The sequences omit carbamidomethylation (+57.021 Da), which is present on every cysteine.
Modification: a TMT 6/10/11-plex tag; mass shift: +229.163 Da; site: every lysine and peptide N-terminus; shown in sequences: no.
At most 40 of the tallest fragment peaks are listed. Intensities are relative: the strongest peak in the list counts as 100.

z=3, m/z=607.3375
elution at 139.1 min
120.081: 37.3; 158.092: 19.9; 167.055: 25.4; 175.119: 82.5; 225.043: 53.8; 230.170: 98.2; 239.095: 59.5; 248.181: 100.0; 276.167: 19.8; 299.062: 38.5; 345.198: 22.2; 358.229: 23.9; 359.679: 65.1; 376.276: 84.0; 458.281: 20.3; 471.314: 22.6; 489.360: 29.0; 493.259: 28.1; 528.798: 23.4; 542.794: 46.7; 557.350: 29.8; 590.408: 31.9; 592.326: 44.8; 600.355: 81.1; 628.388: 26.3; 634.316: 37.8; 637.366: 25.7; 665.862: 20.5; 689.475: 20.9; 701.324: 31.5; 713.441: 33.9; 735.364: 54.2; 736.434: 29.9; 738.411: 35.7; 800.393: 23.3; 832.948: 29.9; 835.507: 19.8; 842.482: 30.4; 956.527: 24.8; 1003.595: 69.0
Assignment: DGCRVPAVVFTTLR (99%)
Formula: C77[13C]4H135N22[15N]O22S | Calculated monoisotopic mass: 1818.9977 Da | Protein: C-C motif chemokine 19 (CCL19, Q99731) | Protein positions: 53-66 | Taxon: Homo sapiens | Precursor neutral mass: 1818.991 Da | Stretches of unproven order: G2-R4, P6-A7, T11-L13
Assigned peaks: [(230.170, "intact tag"), (175.119, "y(1)"), (1003.595, "y(9)"), (359.679, "b(4)^2"), (542.794, "b(8)^2"), (592.326, "b(9)^2"), (120.081, "imm(F)"), (738.411, "y(13)^2"), (701.324, "b(4)-17"), (736.434, "y(6)"), (493.259, "b(7)^2"), (637.366, "y(5)"), (800.393, "b(5)-17"), (345.198, "b(1)"), (665.862, "b(10)^2"), (158.092, "y(1)-17"), (835.507, "y(7)")]

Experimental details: The sample was prepared from Homo sapiens. Experimental condition: material: lung tissue; clinical group: never-smoker lung adenocarcinoma without EGFR or ALK alteration; extract: tryptic peptides, high-pH reversed-phase fraction, global proteome; fraction: 4. Digestion protease: trypsin. MS instrument: Q Exactive | fragmentation: HCD.